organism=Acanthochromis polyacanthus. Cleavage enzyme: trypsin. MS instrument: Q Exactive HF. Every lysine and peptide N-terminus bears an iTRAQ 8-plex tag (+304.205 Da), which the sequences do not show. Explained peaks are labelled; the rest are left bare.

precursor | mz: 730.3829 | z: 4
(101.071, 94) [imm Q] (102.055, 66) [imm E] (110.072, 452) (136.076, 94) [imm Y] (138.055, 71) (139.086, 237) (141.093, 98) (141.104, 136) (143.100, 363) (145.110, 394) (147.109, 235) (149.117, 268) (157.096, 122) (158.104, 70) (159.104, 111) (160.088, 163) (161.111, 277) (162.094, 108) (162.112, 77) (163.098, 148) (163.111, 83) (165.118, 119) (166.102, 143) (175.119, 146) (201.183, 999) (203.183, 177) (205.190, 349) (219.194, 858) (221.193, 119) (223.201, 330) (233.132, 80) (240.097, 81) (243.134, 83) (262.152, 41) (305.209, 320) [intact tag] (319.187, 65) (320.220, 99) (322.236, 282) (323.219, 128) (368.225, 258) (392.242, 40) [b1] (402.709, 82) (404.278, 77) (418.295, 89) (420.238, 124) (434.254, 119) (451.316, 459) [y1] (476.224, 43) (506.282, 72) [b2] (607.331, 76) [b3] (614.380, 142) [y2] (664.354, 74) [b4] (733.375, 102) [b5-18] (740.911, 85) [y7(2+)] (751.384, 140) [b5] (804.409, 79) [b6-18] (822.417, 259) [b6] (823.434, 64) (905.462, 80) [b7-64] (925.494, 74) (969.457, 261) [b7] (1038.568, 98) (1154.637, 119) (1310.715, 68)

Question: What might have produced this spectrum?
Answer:
1. SNTGSAM[Oxidation]LEQVAM[Oxidation]TDKYK (0.90)

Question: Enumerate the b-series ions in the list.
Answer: b1, b2, b3, b4, b5, b6 and b7.

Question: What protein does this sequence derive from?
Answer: Synapsin-1 (A0A3Q1EXW1), residues 357 to 374.

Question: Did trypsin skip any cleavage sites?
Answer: Yes; the enzyme missed 1, after K16.